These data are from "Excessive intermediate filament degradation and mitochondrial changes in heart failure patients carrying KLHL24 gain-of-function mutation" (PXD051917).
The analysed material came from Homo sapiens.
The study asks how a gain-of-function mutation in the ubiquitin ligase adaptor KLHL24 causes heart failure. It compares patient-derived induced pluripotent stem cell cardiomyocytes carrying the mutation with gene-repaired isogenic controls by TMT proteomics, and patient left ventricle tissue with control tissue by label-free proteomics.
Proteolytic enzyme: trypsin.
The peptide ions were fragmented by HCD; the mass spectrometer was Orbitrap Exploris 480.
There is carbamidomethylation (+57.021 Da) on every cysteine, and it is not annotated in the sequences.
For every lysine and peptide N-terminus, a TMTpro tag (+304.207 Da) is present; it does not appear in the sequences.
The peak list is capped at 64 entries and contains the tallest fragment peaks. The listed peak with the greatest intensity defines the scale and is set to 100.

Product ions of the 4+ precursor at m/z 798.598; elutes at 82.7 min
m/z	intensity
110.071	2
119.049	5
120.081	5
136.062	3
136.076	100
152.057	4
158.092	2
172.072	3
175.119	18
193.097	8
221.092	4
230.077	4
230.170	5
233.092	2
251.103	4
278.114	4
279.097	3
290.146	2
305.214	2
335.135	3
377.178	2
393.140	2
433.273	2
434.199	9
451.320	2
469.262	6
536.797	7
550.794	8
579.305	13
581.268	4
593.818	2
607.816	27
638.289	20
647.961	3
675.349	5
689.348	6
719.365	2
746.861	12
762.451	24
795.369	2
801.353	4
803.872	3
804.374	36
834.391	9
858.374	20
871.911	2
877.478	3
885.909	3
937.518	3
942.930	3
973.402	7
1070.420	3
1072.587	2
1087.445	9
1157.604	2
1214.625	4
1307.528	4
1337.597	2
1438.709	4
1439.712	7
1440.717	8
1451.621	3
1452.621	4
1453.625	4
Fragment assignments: immonium F (120.081), immonium Y (136.076), y1-NH3 (158.092), internal NG (172.072), y1 (175.119), internal YG-CO (193.097), internal YG (221.092), internal ND (230.077), internal YD-CO (251.103), internal YN (278.114), internal YD (279.097), y2 (290.146), cleaved tag (305.214), internal YNG (335.135), y3 (377.178), internal DYN (393.140), y4 (434.199), b7++ (469.262), b8++ (550.794), b9++ (579.305), y5 (581.268), b10++ (607.816), y6 (638.289), b11++ (689.348), b12++ (746.861), b13-H2O++ (795.369), y7 (801.353), b13++ (804.374), y8 (858.374), b14++ (885.909), b7 (937.518), b15++ (942.930), y9 (973.402), y10-NH3 (1070.420), y10 (1087.445), b9 (1157.604), b10 (1214.625), y12 (1307.528), b25++ (1451.621)
Rank 1: R(me)GAYGGGYGGYDDYNGYNDGYGFGSDR (80%)
Neutral mass: 3190.363 Da